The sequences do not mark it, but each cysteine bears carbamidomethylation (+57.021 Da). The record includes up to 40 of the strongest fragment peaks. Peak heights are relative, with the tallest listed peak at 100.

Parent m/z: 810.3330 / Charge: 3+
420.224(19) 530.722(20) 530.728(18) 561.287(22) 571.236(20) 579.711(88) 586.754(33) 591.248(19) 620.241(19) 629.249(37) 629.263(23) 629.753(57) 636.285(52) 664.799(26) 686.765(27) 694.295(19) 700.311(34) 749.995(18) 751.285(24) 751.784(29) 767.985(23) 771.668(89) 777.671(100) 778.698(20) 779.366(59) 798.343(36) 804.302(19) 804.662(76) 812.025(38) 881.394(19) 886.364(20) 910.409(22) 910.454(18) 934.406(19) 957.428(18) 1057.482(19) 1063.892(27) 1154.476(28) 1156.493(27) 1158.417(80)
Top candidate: EDTGTYTCM[Oxidation]VSEEGGNSYGEVK
ID confidence: 0.60
Observed mass: 2427.977 Da
Annotation: 779.366 y7-NH3, 804.662 prec-NH3+++, 910.409 y9

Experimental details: Derived from Homo sapiens. The digestion used trypsin.